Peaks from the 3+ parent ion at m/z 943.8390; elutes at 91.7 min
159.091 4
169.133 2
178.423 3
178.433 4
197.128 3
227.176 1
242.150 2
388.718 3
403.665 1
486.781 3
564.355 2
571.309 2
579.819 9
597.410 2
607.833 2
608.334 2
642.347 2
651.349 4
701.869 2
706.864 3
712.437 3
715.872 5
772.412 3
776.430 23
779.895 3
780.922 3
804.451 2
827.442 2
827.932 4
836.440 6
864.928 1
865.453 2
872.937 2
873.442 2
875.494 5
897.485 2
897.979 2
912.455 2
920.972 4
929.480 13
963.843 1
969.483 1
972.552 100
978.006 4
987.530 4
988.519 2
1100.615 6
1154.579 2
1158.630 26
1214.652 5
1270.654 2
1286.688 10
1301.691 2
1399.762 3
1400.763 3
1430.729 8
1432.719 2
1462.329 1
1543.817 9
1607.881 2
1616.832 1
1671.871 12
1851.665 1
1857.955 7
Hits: {"IIRTIDQM[Oxidation]LNSELQWPVPDIYLR": "99%"}
PTMs: oxidation on M8 | Chemical formula: C128H205N33O37S | Monoisotopic mass: 2828.4895 Da | Mass error: +2.0 ppm | Cleavages seen: 14 of 22 | Protein match: Apolipoprotein B-100 (APOB, P04114) | Residues: 2672-2694 | Species: Homo sapiens | Observed mass: 2828.495 Da | Stretches of unproven order: R3-I5, Q7-M8, P18-D19, I20-R23
Peak annotations: 564.355 -> y4 | 776.430 -> y6 | 388.718 -> y6²⁺ | 875.494 -> y7 | 972.552 -> y8 | 486.781 -> y8²⁺ | 1158.630 -> y9 | 579.819 -> y9²⁺ | 1286.688 -> y10 | 1399.762 -> y11 | 865.453 -> y14²⁺ | 227.176 -> b2 | 597.410 -> b5 | 712.437 -> b6 | 987.530 -> b8 | 1100.615 -> b9 | 1214.652 -> b10 | 607.833 -> b10²⁺ | 1301.691 -> b11 | 651.349 -> b11²⁺ | 1430.729 -> b12 | 715.872 -> b12²⁺ | 1543.817 -> b13 | 772.412 -> b13²⁺ | 1671.871 -> b14 | 836.440 -> b14²⁺ | 1857.955 -> b15 | 929.480 -> b15²⁺ | 978.006 -> b16²⁺ | 571.309 -> y9-NH3²⁺ | 642.347 -> b11-H2O²⁺ | 706.864 -> b12-H2O²⁺ | 1607.881 -> b14-CH4SO | 827.442 -> b14-H2O²⁺ | 827.932 -> b14-NH3²⁺ | 920.972 -> b15-NH3²⁺ | 169.133 -> internal-PV-CO | 197.128 -> internal-PV | 242.150 -> internal-LQ | 159.091 -> W immonium | 608.334 -> b10²⁺ 13C | 1400.763 -> y11 13C

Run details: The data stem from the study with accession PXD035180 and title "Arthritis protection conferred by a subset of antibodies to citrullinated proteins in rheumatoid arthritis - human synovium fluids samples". Derived from Homo sapiens. Sample details: material: synovial fluid, immunoprecipitated; clinical group: rheumatoid arthritis. Proteins were subjected to digestion with trypsin. Fragmentation: HCD; instrument: Orbitrap Fusion Lumos.